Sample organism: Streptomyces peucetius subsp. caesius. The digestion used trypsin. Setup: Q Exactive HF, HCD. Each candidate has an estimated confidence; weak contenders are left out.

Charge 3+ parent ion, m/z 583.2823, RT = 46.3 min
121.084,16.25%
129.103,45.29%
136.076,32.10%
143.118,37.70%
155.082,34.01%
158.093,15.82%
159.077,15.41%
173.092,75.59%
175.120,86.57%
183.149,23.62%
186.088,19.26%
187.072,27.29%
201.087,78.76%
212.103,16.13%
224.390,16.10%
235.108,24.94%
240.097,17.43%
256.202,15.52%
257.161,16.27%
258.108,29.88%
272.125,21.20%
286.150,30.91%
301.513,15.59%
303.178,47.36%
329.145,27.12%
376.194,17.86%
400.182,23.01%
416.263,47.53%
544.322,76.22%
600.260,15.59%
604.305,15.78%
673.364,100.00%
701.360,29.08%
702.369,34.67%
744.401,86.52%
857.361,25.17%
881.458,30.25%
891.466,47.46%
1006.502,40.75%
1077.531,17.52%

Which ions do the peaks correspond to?
y1 +R 175.120, y2 +Q 303.178, y3 +L 416.263, y4 +Q 544.322, y5 +E 673.364, y6 +A 744.401, y7 +F 891.466, y8 +D 1006.502, y9 +A 1077.531, b2 +AE 201.087, b3 +A 272.125, b4 +G 329.145, b7 +GVD 600.260, b10 +AAD 857.361, y1-NH3 158.093, y2-NH3 286.150, a2 173.092, int. DA-CO 159.077, int. AGG 186.088, int. DA 187.072, int. EQ-H2O 240.097, int. EQ 258.108

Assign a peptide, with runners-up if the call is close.
AEAGGVDAADFAEQLQR (prob. 99%)

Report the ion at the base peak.
The identity of the m/z 673.364 peak is y5: the last 5 residues (EQLQR), charge 1+.

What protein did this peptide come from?
Peptide chain release factor 2 (prfB, A0ABY6I5Y6), residues 133 to 149.